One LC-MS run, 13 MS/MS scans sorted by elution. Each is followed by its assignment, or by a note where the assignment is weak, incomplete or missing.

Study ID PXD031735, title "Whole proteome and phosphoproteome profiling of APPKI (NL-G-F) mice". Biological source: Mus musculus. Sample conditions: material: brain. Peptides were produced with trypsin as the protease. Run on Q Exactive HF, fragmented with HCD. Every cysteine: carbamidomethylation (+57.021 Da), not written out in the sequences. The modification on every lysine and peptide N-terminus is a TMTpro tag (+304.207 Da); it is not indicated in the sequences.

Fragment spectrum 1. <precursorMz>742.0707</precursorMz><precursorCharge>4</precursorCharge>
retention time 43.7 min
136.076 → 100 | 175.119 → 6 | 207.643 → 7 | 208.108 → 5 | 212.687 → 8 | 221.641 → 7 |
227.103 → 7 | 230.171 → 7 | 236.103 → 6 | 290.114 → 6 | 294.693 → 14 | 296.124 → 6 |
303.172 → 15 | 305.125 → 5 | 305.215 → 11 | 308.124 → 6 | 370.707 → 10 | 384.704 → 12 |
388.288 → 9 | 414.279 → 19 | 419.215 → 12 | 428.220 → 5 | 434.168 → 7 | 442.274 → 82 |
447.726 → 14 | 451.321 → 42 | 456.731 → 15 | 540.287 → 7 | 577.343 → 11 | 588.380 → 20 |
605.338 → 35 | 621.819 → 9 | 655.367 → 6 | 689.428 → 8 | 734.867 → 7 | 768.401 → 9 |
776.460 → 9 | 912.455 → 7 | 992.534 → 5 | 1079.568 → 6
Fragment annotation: {"451.321": "y1 +K", "588.380": "y2 +H", "294.693": "y2 2+", "689.428": "y3 +T", "776.460": "y4 +S", "992.534": "y6 +SE", "1079.568": "y7 +S", "540.287": "y7 2+", "621.819": "y8 2+ +Y", "734.867": "y10 2+ +PE", "442.274": "b1 +H", "221.641": "b1 2+", "605.338": "b2 +Y", "303.172": "b2 2+", "768.401": "b3 +Y", "384.704": "b3 2+", "428.220": "b4 2+ +S", "912.455": "b5 +G", "456.731": "b5 2+", "419.215": "b4-H2O 2+", "447.726": "b5-H2O 2+", "414.279": "a1", "577.343": "a2", "227.103": "internal-PE", "290.114": "internal-YSG-H2O", "308.124": "internal-YSG", "136.076": "imm(Y)", "305.215": "tag ion"}
Candidates, best first:
1. HYYSGYSS[Phospho]S[Phospho]PEYSSESTHK at M+1	0.30
2. HYYSGYS[Phospho]SS[Phospho]PEYSSESTHK at M+1	0.30
3. HYYSGY[Phospho]SSS[Phospho]PEYSSESTHK at M+1	0.15
4. HYYSGYS[Phospho]S[Phospho]SPEYSSESTHK at M+1	0.05
5. other	0.20
Too few site-determining ions to place the modification firmly.
Source protein: Protein phosphatase 1 regulatory subunit 29 (Elfn2, Q68FM6)

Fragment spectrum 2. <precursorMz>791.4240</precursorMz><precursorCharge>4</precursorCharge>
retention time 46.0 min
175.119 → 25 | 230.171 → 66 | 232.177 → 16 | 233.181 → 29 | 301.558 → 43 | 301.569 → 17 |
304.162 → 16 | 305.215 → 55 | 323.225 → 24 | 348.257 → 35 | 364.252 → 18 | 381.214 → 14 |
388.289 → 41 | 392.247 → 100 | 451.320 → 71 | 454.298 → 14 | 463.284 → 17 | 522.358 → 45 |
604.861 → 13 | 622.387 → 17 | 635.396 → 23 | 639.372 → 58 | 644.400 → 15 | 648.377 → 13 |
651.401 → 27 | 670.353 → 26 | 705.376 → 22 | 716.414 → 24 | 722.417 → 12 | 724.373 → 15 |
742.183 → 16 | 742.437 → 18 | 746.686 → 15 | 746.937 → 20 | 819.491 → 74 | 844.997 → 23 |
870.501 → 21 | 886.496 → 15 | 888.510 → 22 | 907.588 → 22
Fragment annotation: {"451.320": "y1 +K", "522.358": "y2 +A", "651.401": "y3 +E", "819.491": "y5 +PA", "392.247": "b1 +S", "705.376": "b4 +PSE", "604.861": "b6 2+ +AK", "888.510": "y6-H3PO4", "844.997": "y11-H3PO4 2+", "639.372": "b7-H3PO4 2+", "364.252": "a1", "305.215": "tag ion"}
Candidates, best first:
1. SPSEAKS[Phospho]PAEAKS[Phospho]PAEAK at M+1	0.99
Modified residues: phosphorylation on S7 and phosphorylation on S13
Monoisotopic mass: 3160.6565 Da
Intensity explained: 45%
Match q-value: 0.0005
Source protein: Neurofilament heavy polypeptide (Nefh, P19246)
Residues the ladder does not order: P2-E4, A5-K6, S7-S13, P14-A15

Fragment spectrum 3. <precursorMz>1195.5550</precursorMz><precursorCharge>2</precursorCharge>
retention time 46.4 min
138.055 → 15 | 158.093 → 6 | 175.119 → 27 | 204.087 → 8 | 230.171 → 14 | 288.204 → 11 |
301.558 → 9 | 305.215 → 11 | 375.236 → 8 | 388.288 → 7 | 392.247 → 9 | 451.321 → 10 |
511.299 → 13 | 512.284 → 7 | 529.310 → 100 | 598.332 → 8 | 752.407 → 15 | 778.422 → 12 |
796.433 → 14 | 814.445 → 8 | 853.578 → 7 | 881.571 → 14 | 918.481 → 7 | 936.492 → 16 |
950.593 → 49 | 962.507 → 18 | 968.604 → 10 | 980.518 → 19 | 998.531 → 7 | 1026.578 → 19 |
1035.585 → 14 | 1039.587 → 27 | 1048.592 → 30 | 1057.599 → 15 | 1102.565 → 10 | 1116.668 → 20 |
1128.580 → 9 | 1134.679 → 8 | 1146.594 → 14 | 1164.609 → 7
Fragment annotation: {"175.119": "y1 +R", "288.204": "y2 +L", "375.236": "y3 +S", "529.310": "y5 +PG", "392.247": "b1 +S", "881.571": "b3 +GK", "968.604": "b4 +S", "158.093": "y1-NH3", "511.299": "y5-H2O", "512.284": "y5-NH3", "598.332": "y6-H3PO4", "796.433": "y8-H3PO4", "950.593": "b4-H2O", "1134.679": "b6-H3PO4", "853.578": "a3", "305.215": "tag ion"}
Candidates, best first:
1. SGKSPS[Phospho]PS[Phospho]PTS[Phospho]PGSLR	0.85
2. SGKS[Phospho]PS[Phospho]PSPTS[Phospho]PGSLR	0.05
Too few site-determining ions to place the modification firmly.
Modified residues: phosphorylation on S6, phosphorylation on S8 and phosphorylation on S11
Monoisotopic mass: 2389.0978 Da
Intensity explained: 48%
Source protein: Serine/threonine-protein kinase DCLK1 (Dclk1, Q9JLM8)
Residues the ladder does not order: G2-K3, P5-S11, P12-G13

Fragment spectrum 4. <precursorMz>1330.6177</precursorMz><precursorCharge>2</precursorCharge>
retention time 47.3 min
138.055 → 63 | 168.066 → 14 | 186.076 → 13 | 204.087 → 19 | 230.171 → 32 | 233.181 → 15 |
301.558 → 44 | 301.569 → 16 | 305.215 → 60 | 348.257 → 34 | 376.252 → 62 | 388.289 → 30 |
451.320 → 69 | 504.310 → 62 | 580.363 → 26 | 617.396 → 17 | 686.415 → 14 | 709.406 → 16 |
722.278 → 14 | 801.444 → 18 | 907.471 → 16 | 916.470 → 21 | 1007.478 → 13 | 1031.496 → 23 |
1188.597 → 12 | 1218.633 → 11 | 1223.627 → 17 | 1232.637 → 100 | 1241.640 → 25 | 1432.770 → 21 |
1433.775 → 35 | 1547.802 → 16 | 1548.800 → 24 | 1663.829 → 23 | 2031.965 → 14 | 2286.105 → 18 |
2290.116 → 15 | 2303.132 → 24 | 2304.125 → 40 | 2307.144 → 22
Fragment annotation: {"451.320": "y1 +K", "580.363": "y2 +E", "709.406": "y3 +E", "376.252": "b1 +A", "504.310": "b2 +Q", "617.396": "b3 +I", "907.471": "y5-H3PO4", "1432.770": "y9-H3PO4", "1547.802": "y10-H3PO4", "686.415": "b4-H3PO4", "801.444": "b5-H3PO4", "916.470": "b6-H3PO4", "1031.496": "b7-H3PO4", "348.257": "a1", "305.215": "tag ion", "1433.775": "y9-H3PO4 13C", "1548.800": "y10-H3PO4 13C"}
Candidates, best first:
1. AQIS[Phospho]DDDRQQLS[Phospho]EEEK at M+1	0.99
Modified residues: phosphorylation on S4 and phosphorylation on S12
Monoisotopic mass: 2658.2072 Da
Intensity explained: 47%
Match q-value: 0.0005
Source protein: RNA polymerase-associated protein LEO1 (Leo1, Q5XJE5)
Residues the ladder does not order: S4-E13

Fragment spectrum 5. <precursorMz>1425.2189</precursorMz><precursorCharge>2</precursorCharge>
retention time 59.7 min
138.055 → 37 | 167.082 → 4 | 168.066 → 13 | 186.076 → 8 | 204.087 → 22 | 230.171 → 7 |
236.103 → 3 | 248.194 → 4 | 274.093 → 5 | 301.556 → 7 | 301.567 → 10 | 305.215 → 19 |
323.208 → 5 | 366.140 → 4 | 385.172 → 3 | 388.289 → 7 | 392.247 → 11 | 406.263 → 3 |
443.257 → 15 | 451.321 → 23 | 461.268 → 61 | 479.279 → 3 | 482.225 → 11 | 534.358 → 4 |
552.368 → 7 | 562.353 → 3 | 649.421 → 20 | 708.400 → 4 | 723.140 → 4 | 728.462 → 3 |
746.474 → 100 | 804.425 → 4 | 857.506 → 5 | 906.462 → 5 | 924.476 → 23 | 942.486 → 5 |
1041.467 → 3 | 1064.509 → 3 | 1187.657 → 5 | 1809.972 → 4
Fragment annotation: {"451.321": "y1 +K", "552.368": "y2 +T", "649.421": "y3 +P", "746.474": "y4 +P", "1187.657": "y8", "392.247": "b1 +S", "479.279": "b2 +S", "534.358": "y2-H2O", "728.462": "y4-H2O", "857.506": "y5-H2O", "461.268": "b2-H2O", "942.486": "b7-H2O", "385.172": "internal-PATD", "482.225": "internal-PPATD", "305.215": "tag ion"}
Candidates, best first:
1. SSPPATDPGPVPSS[Phospho]PSQEPPTK at M+1	0.55
2. SSPPAT[Phospho]DPGPVPSSPSQEPPTK at M+1	0.20
3. SSPPATDPGPVPS[Phospho]SPSQEPPTK at M+1	0.10
4. other	0.15
Too few site-determining ions to place the modification firmly.
Source protein: UBX domain-containing protein 1 (Ubxn1, Q922Y1)

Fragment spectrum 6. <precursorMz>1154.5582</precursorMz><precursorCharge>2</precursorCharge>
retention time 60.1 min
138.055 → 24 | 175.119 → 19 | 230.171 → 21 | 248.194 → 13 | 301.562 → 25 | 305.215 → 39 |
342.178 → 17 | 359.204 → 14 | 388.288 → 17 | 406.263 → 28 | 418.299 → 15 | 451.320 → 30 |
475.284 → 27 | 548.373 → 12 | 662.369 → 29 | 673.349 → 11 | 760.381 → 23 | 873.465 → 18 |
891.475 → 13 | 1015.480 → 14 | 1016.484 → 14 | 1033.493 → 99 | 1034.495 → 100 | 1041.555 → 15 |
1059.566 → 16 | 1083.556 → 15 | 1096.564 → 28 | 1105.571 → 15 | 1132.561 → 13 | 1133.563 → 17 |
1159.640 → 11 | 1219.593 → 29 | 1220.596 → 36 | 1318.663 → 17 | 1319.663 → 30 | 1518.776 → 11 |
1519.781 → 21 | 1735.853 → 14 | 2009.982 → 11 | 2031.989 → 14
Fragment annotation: {"175.119": "y1 +R", "359.204": "y3 +PS", "1033.493": "y11", "1132.561": "y12 +V", "1219.593": "y13 +S", "1318.663": "y14 +V", "1518.776": "y16 +SI", "406.263": "b1 +T", "342.178": "y3-NH3", "1015.480": "y11-H2O", "475.284": "b2-H3PO4", "891.475": "b6-H3PO4", "305.215": "tag ion", "1016.484": "y11-H2O 13C", "1034.495": "y11 13C", "1133.563": "y12 13C", "1220.596": "y13 13C", "1319.663": "y14 13C", "1519.781": "y16 13C"}
Candidates, best first:
1. TS[Phospho]SESIVSVPASSTSGSPSR at M+1	0.65
2. TSS[Phospho]ESIVSVPASSTSGSPSR at M+1	0.20
3. other	0.15
Too few site-determining ions to place the modification firmly.
Source protein: Actin-binding LIM protein 2 (Ablim2, Q8BL65)

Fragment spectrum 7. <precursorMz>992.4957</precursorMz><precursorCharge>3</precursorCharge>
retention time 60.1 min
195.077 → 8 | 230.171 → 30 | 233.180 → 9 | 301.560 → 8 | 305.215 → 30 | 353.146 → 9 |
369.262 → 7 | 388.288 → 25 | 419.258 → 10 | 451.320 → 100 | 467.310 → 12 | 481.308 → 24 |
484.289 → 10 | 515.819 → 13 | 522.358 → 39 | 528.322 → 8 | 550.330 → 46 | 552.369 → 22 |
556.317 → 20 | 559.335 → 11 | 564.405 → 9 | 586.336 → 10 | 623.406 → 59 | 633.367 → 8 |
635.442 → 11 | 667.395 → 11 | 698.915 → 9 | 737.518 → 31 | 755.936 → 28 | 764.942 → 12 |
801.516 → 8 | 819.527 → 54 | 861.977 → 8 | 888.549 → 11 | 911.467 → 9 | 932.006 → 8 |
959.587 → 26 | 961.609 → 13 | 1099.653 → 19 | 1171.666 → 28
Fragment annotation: {"451.320": "y1 +K", "522.358": "y2 +A", "623.406": "y3 +T", "819.527": "y5 +PV", "737.518": "b1 +K", "369.262": "b1 2+", "961.609": "b3 +SH", "481.308": "b3 2+", "801.516": "y5-H2O", "888.549": "y6-H3PO4", "959.587": "y7-H3PO4", "1171.666": "y9-H3PO4", "586.336": "y9-H3PO4 2+", "515.819": "b4-H3PO4 2+", "559.335": "b5-H3PO4 2+", "305.215": "tag ion"}
Candidates, best first:
1. KSHS[Phospho]SPS[Phospho]LNPDAS[Phospho]PVTAK	0.55
2. KSHSS[Phospho]PS[Phospho]LNPDAS[Phospho]PVTAK	0.10
3. KSHS[Phospho]S[Phospho]PSLNPDAS[Phospho]PVTAK	0.10
4. other	0.25
Too few site-determining ions to place the modification firmly.

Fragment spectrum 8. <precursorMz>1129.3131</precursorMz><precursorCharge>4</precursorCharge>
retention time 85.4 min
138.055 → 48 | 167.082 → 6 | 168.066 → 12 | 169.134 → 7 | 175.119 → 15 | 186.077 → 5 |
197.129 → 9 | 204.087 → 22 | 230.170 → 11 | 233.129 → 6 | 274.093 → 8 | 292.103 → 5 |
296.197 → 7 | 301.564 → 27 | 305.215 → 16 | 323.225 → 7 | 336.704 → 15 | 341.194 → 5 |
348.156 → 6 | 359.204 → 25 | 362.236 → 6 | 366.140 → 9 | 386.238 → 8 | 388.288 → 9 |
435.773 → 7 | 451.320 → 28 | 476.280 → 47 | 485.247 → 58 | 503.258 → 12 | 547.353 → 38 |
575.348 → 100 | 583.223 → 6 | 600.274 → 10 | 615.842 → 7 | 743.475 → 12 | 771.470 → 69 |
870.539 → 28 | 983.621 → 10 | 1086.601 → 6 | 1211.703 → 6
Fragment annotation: {"175.119": "y1 +R", "359.204": "y3 +PS", "503.258": "y5 +GS", "362.236": "b1 +G", "476.280": "b2 +N", "575.348": "b3 +V", "771.470": "b5 +PV", "870.539": "b6 +V", "983.621": "b7 +L", "1211.703": "b9 +NN", "341.194": "y3-H2O", "485.247": "y5-H2O", "600.274": "y6-H2O", "615.842": "y9-H2O 2+", "547.353": "a3", "743.475": "a5", "169.134": "internal-VP-CO", "197.129": "internal-VP", "296.197": "internal-VPV", "348.156": "internal-PYS", "305.215": "tag ion"}
Candidates, best first:
1. GNVPVVLNNPYSENEQS[Phospho]PAS[Phospho]GKQSPTKN[Deamidated]GSPSR at M+1	0.30
2. GNVPVVLNNPYSENEQS[Phospho]PASGKQSPTKNGS[Phospho]PSR at M+2	0.10
3. GNVPVVLNNPYSENEQSPASGKQS[Phospho]PTKNGS[Phospho]PSR at M+2	0.05
4. GNVPVVLNNPYSENEQS[Phospho]PASGKQS[Phospho]PTKNGSPSR at M+2	0.05
5. other	0.50

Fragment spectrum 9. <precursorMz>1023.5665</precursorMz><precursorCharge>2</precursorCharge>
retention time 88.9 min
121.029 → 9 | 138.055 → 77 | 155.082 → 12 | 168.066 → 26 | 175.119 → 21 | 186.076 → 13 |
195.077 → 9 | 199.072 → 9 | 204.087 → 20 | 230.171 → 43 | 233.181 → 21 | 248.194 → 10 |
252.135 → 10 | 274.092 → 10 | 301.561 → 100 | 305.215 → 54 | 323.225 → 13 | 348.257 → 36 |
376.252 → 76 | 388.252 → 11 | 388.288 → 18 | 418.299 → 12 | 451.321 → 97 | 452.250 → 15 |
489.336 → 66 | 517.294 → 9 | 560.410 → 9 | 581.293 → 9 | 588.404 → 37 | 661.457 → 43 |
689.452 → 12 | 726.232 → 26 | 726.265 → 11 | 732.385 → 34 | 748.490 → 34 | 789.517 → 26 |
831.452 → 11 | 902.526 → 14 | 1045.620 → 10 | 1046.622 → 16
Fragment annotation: {"451.321": "y1 +K", "661.457": "y3 +PL", "748.490": "y4 +S", "1045.620": "y7 +PAE", "376.252": "b1 +A", "489.336": "b2 +L", "588.404": "b3 +V", "689.452": "b4 +T", "902.526": "b7-H3PO4", "348.257": "a1", "560.410": "a3", "305.215": "tag ion", "1046.622": "y7 13C"}
Candidates, best first:
1. ALVTSGS[Phospho]PAESPLK at M+1	0.50
2. ALVTS[Phospho]GSPAESPLK at M+1	0.45
Too few site-determining ions to place the modification firmly.
Source protein: Capping protein inhibiting regulator of actin like (Cracdl, E9Q3M9)

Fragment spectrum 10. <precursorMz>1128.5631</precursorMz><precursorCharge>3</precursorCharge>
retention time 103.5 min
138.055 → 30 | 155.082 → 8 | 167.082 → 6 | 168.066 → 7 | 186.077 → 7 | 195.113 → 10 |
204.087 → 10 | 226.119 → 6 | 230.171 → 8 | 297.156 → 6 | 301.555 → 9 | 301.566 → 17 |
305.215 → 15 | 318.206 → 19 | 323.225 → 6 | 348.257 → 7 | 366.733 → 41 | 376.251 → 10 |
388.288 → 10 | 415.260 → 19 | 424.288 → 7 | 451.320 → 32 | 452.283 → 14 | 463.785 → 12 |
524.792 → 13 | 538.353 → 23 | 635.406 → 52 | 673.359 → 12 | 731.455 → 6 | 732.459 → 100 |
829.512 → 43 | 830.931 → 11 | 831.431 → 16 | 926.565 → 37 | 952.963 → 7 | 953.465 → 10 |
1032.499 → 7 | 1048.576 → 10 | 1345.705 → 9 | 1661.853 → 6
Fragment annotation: {"451.320": "y1 +K", "538.353": "y2 +S", "635.406": "y3 +P", "318.206": "y3 2+", "732.459": "y4 +P", "366.733": "y4 2+", "829.512": "y5 +P", "415.260": "y5 2+", "926.565": "y6 +P", "463.785": "y6 2+", "452.283": "b1 +F", "1048.576": "b6", "524.792": "b6 2+", "1345.705": "b9-H3PO4", "673.359": "b9-H3PO4 2+", "830.931": "b12-H3PO4 2+", "952.963": "b14-H3PO4 2+", "424.288": "a1", "155.082": "internal-GP", "195.113": "internal-PP", "226.119": "internal-QP", "297.156": "internal-PAQ", "305.215": "tag ion", "831.431": "b12-H3PO4 2+ 13C", "953.465": "b14-H3PO4 2+ 13C"}
Candidates, best first:
1. FPVREDLS[Phospho]DVTDEDTGPAQPPPPSK at M+1	0.85
2. other	0.15
Modified residues: phosphorylation on S8
Monoisotopic mass: 3381.6627 Da
Intensity explained: 79%
Source protein: Rab-like protein 6 (Rabl6, Q5U3K5)
Residues the ladder does not order: P2-D6, L7-Q19

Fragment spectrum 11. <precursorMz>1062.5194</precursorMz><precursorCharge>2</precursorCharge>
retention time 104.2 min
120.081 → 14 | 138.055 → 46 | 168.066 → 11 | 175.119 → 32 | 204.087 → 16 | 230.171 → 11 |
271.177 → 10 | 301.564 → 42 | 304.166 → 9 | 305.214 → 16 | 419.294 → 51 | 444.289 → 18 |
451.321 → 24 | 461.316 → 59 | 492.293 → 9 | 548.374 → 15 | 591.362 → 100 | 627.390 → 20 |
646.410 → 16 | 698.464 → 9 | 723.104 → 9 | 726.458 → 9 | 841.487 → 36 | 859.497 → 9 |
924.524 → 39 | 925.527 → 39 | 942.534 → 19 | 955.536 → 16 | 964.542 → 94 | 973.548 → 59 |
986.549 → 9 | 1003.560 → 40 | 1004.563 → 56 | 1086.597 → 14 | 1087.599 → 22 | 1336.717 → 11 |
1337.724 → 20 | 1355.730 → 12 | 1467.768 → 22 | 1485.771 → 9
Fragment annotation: {"175.119": "y1 +R", "492.293": "y4 +GFL", "591.362": "y5 +V", "1003.560": "y9", "461.316": "b1 +R", "271.177": "y2-NH3", "1086.597": "y10-H3PO4", "627.390": "b3-H3PO4", "726.458": "b4-H3PO4", "841.487": "b5-H3PO4", "304.166": "internal-VGF", "120.081": "imm(F)", "305.214": "tag ion", "1004.563": "y9 13C", "1087.599": "y10-H3PO4 13C"}
Candidates, best first:
1. RPS[Phospho]VDT[Phospho]PVTDVGFLR at M+1	0.90
Modified residues: phosphorylation on S3 and phosphorylation on T6
Monoisotopic mass: 2122.0186 Da
Intensity explained: 42%
Source protein: Brain-enriched guanylate kinase-associated protein (Begain, Q68EF6)
Residues the ladder does not order: P2-T6, P7-D10, G12-L14

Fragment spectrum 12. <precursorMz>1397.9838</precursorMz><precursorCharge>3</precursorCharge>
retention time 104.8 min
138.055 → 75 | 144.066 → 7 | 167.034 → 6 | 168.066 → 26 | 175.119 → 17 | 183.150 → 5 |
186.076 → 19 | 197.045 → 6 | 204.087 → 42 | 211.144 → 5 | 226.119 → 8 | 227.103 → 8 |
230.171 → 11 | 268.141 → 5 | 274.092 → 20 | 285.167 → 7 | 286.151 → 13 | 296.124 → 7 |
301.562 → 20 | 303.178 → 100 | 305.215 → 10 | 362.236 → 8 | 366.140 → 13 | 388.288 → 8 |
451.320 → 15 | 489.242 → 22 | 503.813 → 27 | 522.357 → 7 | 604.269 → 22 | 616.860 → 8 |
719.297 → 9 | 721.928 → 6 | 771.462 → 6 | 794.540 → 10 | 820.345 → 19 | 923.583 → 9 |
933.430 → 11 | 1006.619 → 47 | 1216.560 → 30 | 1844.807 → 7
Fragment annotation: {"175.119": "y1 +R", "303.178": "y2 +Q", "489.242": "y4 +AD", "604.269": "y5 +D", "719.297": "y6 +D", "820.345": "y7 +T", "933.430": "y8 +L", "1216.560": "y10 +PW", "362.236": "b1 +G", "794.540": "b2 +K", "923.583": "b3 +E", "285.167": "y2-H2O", "286.151": "y2-NH3", "1006.619": "b4-H3PO4", "503.813": "b4-H3PO4 2+", "616.860": "b6-H3PO4 2+", "721.928": "b8-H3PO4 2+", "771.462": "b9-H3PO4 2+", "183.150": "internal-PL-CO", "211.144": "internal-PL", "226.119": "internal-PQ", "227.103": "internal-PE", "305.215": "tag ion"}
Candidates, best first:
1. GKET[Phospho]PEPLVEEGPQSPEGES[Phospho]QPWLTDDADQR at M+2	0.50
2. GKET[Phospho]PEPLVEEGPQS[Phospho]PEGESQPWLTDDADQR at M+2	0.50
Too few site-determining ions to place the modification firmly.
Source protein: Capping protein-inhibiting regulator of actin dynamics (Cracd, Q5PR69)

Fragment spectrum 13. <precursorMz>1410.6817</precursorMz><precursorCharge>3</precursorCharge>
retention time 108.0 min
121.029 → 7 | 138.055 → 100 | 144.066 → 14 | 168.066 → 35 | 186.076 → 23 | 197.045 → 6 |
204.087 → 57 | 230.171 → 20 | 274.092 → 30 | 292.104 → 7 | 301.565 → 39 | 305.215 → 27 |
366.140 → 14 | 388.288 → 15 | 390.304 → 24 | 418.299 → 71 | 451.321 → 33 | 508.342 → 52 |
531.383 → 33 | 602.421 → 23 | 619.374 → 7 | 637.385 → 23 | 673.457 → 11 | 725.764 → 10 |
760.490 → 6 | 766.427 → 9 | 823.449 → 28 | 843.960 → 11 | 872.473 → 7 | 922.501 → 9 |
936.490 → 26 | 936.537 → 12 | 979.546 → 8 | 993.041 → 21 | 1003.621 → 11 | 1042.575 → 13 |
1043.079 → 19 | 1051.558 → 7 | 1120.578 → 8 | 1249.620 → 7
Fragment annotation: {"451.321": "y1 +K", "508.342": "y2 +G", "637.385": "y3 +E", "766.427": "y4 +E", "823.449": "y5 +G", "936.537": "y6 +L", "1051.558": "y7 +D", "418.299": "b1 +L", "531.383": "b2 +I", "602.421": "b3 +A", "673.457": "b4 +A", "760.490": "b5 +S", "1003.621": "b7 +SR", "843.960": "b14 2+", "872.473": "b15 2+ +G", "993.041": "b17 2+ +QL", "1042.575": "b18 2+ +V", "619.374": "y3-H2O", "1120.578": "y8-H3PO4", "1249.620": "y9-H3PO4", "390.304": "a1", "305.215": "tag ion", "1043.079": "b18 2+ 13C"}
Candidates, best first:
1. LIAASSRPNQAGSEGQLVLSSS[Phospho]QSEES[Phospho]DLGEEGK at M+1	0.20
2. LIAASSRPNQAGSEGQLVLSS[Phospho]SQSEES[Phospho]DLGEEGK at M+1	0.20
3. LIAASSRPNQAGSEGQLVLSSSQS[Phospho]EES[Phospho]DLGEEGK at M+1	0.20
4. LIAASSRPNQAGSEGQLVLS[Phospho]SSQSEES[Phospho]DLGEEGK at M+1	0.20
5. other	0.20
Too few site-determining ions to place the modification firmly.
Source protein: DCC-interacting protein 13-alpha (Appl1, Q8K3H0)